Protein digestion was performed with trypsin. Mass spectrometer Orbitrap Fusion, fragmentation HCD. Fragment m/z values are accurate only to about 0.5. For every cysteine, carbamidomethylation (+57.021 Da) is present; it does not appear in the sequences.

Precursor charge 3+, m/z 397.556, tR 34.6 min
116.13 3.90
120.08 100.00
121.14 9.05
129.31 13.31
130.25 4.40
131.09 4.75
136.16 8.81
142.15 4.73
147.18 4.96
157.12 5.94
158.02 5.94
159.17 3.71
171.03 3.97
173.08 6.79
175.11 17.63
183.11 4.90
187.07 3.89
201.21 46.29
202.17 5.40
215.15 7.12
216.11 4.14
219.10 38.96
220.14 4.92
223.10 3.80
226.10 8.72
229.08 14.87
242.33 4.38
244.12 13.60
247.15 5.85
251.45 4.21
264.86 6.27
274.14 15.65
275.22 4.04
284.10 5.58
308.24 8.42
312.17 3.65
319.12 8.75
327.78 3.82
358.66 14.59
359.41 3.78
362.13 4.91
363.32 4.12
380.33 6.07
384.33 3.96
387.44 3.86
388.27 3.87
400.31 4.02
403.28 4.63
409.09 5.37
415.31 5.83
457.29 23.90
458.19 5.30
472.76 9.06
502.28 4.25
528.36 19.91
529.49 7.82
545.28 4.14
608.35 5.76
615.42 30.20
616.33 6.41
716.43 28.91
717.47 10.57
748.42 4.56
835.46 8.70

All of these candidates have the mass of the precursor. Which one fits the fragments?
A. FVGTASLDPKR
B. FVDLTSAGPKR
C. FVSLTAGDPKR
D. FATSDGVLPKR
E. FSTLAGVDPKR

Answer: B (FVDLTSAGPKR).

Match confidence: confident
What each peak is: 175.11 -> y1+, 400.31 -> y3+, 457.29 -> y4+, 528.36 -> y5+, 264.86 -> y5++, 615.42 -> y6+, 308.24 -> y6++, 716.43 -> y7+, 415.31 -> y8++, 472.76 -> y9++, 247.15 -> b2+, 362.13 -> b3+, 157.12 -> y1-H2O+, 219.10 -> a2+, 229.08 -> b2-H2O+ or y4++, 358.66 -> y7++ or b7-H2O++, 120.08 -> imm(F), 458.19 -> y4+ M+1, 529.49 -> y5+ M+1, 616.33 -> y6+ M+1, 717.47 -> y7+ M+1